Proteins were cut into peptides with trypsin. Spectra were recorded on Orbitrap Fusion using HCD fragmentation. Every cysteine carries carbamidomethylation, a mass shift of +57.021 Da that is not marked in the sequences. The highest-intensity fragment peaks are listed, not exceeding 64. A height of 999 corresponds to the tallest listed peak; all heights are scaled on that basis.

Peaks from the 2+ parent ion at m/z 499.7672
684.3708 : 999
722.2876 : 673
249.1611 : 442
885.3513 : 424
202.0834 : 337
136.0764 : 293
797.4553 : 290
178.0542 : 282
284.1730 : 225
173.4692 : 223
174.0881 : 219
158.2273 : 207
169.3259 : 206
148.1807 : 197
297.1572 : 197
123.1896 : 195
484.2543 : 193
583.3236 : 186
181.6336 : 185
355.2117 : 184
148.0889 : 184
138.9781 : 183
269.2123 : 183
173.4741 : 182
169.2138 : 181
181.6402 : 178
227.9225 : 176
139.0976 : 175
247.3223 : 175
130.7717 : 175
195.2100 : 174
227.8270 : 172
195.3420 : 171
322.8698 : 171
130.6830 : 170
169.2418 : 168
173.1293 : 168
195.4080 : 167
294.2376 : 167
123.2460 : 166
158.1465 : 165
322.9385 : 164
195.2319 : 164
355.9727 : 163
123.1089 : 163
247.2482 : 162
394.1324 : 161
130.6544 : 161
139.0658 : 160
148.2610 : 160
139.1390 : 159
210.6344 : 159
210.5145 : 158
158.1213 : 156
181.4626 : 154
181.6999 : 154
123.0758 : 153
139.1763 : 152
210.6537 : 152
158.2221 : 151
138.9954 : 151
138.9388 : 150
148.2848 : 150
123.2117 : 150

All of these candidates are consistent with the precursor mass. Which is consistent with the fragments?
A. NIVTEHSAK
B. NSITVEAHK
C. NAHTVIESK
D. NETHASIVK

Final answer: B, NSITVEAHK.

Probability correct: 0.99
Assignments:
* 684.3708 = y6
* 202.0834 = b2
* 797.4553 = y7
* 284.1730 = y2
* 174.0881 = a2
* 297.1572 = b3-H2O
* 484.2543 = y4
* 583.3236 = y5
* 355.2117 = y3